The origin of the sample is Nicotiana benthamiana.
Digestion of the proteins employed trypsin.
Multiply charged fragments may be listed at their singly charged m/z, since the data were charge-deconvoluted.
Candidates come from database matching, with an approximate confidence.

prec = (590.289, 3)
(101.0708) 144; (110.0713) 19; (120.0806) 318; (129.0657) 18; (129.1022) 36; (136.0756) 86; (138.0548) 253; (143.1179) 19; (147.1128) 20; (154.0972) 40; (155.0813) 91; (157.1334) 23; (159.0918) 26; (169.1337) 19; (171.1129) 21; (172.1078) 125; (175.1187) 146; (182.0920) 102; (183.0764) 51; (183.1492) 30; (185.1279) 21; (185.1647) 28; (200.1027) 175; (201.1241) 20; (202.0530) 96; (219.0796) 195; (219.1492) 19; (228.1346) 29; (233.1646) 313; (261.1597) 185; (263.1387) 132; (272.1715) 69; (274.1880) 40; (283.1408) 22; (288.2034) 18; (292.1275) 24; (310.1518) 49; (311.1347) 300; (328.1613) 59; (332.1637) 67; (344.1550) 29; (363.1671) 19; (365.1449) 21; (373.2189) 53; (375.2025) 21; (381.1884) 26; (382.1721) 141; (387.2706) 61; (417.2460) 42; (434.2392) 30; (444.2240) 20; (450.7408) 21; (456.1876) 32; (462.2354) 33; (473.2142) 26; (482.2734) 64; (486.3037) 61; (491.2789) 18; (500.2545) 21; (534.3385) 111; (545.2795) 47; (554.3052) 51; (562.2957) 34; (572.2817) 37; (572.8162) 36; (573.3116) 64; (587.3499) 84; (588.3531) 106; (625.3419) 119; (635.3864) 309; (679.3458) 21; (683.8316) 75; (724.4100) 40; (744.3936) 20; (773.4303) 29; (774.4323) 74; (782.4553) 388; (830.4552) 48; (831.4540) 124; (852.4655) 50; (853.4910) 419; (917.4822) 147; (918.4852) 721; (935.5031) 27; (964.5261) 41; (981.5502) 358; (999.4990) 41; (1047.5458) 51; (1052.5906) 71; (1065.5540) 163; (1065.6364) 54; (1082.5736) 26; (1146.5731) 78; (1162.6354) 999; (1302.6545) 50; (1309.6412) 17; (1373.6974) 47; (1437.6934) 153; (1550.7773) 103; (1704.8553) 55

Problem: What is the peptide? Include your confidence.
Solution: AM[+15.9949]LAGYFM[+15.9949]QVAHLER
Est. probability: 99%
Alternatives: none found

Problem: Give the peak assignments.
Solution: [(175.1187, "y1"), (417.2460, "y3"), (554.3052, "y4"), (625.3419, "y5"), (724.4100, "y6"), (852.4655, "y7"), (999.4990, "y8"), (500.2545, "y8++"), (1146.5731, "y9"), (1309.6412, "y10"), (683.8316, "y11++"), (1437.6934, "y12"), (1550.7773, "y13"), (219.0796, "b2"), (332.1637, "b3"), (935.5031, "y8-CH4SO"), (1082.5736, "y9-CH4SO"), (1302.6545, "y11-CH4SO"), (1373.6974, "y12-CH4SO"), (155.0813, "b2-CH4SO"), (101.0708, "Imm-Q"), (110.0713, "Imm-H"), (120.0806, "Imm-F"), (136.0756, "Imm-Y")]

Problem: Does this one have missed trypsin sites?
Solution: No.

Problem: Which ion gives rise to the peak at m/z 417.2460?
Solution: The peak at m/z 417.2460 is y3: the last 3 residues (LER), charge 1+.

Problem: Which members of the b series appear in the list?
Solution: b2 and b3.

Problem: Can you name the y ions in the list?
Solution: y1, y3, y4, y5, y6, y7, y8, y9, y10, y11, y12 and y13.